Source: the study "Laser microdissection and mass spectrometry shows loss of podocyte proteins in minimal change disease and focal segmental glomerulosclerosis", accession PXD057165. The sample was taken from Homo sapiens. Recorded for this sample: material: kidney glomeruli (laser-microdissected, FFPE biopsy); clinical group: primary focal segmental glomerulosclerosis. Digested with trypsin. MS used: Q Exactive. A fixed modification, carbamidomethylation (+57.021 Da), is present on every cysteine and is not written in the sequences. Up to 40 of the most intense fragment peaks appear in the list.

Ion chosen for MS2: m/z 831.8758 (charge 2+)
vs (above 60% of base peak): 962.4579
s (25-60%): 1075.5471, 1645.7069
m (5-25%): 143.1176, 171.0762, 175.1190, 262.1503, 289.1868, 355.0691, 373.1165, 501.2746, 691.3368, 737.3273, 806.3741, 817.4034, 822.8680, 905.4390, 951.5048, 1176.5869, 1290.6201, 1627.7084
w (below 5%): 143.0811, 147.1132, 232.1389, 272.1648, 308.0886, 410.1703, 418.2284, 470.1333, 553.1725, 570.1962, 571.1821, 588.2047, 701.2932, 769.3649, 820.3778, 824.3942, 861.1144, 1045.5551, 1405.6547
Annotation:
289.1868 y2 +QK(me)
418.2284 y3 +E
691.3368 y5 +CI
806.3741 y6 +D
905.4390 y7 +V
962.4579 y8 +G
1075.5471 y9 +L
1176.5869 y10 +T
1290.6201 y11 +N
1405.6547 y12 +D
373.1165 b3 +CPD
588.2047 b5 +NT
701.2932 b6 +L
143.1176 y1-H2O
272.1648 y2-NH3
470.1333 b4-NH3
570.1962 b5-H2O
571.1821 b5-NH3
822.8680 precursor-H2O 2+
Candidate sequences:
  CPDNTLGVDCIEQK(me) - 85%
Elemental formula: C67H111N19O26S2 | Precursor mass error: -1.1 ppm | Protein match: Nidogen-1 (NID1, P14543) | Taxon: Homo sapiens | Order not fixed by the main ion series: C1-P2, C10-I11, Q13-K14